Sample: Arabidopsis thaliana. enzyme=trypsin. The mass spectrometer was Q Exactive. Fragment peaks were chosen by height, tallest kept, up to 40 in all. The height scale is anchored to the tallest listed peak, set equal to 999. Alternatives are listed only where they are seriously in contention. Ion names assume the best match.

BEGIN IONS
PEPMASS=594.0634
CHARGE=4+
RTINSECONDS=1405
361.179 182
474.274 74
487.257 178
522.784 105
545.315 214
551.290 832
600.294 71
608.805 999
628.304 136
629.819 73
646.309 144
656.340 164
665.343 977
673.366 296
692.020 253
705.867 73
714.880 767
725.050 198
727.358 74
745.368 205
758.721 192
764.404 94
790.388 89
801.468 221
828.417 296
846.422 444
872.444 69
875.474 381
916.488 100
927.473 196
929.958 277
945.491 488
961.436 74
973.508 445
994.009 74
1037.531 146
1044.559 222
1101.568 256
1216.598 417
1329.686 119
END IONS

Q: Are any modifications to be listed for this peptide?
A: No modifications to list.

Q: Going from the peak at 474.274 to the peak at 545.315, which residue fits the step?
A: Gap 71.041: alanine (A), residue mass 71.037.

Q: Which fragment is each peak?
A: y3 +GER = 361.179, y4 +I = 474.274, y5 +A = 545.315, y6 +Q = 673.366, y7 +K = 801.468, y8 +D = 916.488, y9 +G = 973.508, y9++ = 487.257, y11 +GA = 1101.568, y11++ = 551.290, y12 +D = 1216.598, y12++ = 608.805, y14++ +VL = 714.880, y15++ +V = 764.404, y17++ +DT = 872.444, y18++ +D = 929.958, y19++ +K = 994.009, y20++ +S = 1037.531, y20+++ = 692.020, y21+++ +V = 725.050, y22+++ +T = 758.721, b7 = 745.368, b8 +T = 846.422, b9 +V = 945.491, b10 +V = 1044.559, b10++ = 522.784, b13 +LDG = 1329.686, b13++ = 665.343, y6-NH3 = 656.340, y12-NH3++ = 600.294, y14-H2O++ = 705.867, b7-H2O = 727.358, b8-H2O = 828.417, b9-H2O = 927.473

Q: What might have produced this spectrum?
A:
1. VTVSKDDTVVLDGAGDKQAIGER - 99%

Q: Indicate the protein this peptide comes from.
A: Chaperonin CPN60-like 1, mitochondrial (At2g33210, Q8L7B5), residues 354 to 376; the same sequence is also encoded elsewhere (other genes: 3).

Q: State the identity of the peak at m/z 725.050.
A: m/z 725.050 is assigned as y21+++, that is, the last 21 residues (VSKDDTVVLDGAGDKQAIGER), charge 3+.

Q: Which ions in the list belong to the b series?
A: b7, b8, b9, b10 and b13.

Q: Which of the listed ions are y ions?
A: y3, y4, y5, y6, y7, y8, y9, y11, y12, y14, y15, y17, y18, y19, y20, y21 and y22.